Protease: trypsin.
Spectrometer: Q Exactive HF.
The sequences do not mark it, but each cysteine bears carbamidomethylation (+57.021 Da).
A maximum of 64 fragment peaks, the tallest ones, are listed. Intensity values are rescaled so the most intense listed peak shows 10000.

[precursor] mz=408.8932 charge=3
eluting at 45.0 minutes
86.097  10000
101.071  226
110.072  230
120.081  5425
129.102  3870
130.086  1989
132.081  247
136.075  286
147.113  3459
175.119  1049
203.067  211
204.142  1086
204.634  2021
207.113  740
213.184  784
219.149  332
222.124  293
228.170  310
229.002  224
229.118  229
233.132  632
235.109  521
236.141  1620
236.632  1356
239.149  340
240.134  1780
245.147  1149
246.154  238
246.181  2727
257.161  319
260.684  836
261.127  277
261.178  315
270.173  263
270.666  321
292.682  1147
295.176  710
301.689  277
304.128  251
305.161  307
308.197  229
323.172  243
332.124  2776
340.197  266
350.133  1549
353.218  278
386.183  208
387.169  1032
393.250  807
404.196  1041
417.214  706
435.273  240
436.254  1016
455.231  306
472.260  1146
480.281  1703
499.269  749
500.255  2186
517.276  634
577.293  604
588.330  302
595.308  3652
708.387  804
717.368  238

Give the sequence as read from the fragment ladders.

The precursor's neutral mass is 1223.658 Da, given m/z 408.8932 and charge 3+.

Take water plus a proton (19.018) as the start and read the y series from the C-terminus:
y1 147.113: +128.095 = K
y2 246.181: +99.068 = V
y3 393.250: +147.069 = F
y4 480.281: +87.031 = S
y5 595.308: +115.027 = D
y6 708.387: +113.079 = L/I
The whole peptide (MH+) lies 516.28 above the last y ion, matching unidentified residues

b ladder, read from the N-terminal end, beginning with a proton (1.007):
b2 257.161: +256.154 = a gap that could be K + Q
b3 404.196: +147.035 = M(+15.99)
b4 517.276: +113.080 = L/I

Result: [gap 256.154]M[+15.9949]LLDSFVK, incomplete where a mass is shown. L stands for leucine or isoleucine, which have the same mass.

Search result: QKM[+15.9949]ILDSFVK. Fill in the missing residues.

QK accounts for the 256.154 gap (calc. 256.154).
Peptide mass: 1223.658 Da (calculated).

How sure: near certain
Fragment matches: Imm-L/I (86.10), a1 (101.07), b2-H2O 2+ (120.08), y1-H2O (129.10), y1-NH3 (130.09), y1 (147.11), int DS (203.07), int SF-CO (207.11), y2-H2O (228.17), int LD (229.12), int M[+15.9949]I-CO (233.13), int SF (235.11), b2-H2O (239.15), b2-NH3 (240.13), y2 (246.18), b2 (257.16), int M[+15.9949]I (261.13), int DSF-H2O (332.12), b3-CH4SO (340.20), int DSF (350.13), b3-H2O (386.18), b3-NH3 (387.17), y3 (393.25), b3 (404.20), y4 (480.28), b4-H2O (499.27), b4-NH3 (500.26), b4 (517.28), y5-H2O (577.29), y5 (595.31), y6 (708.39)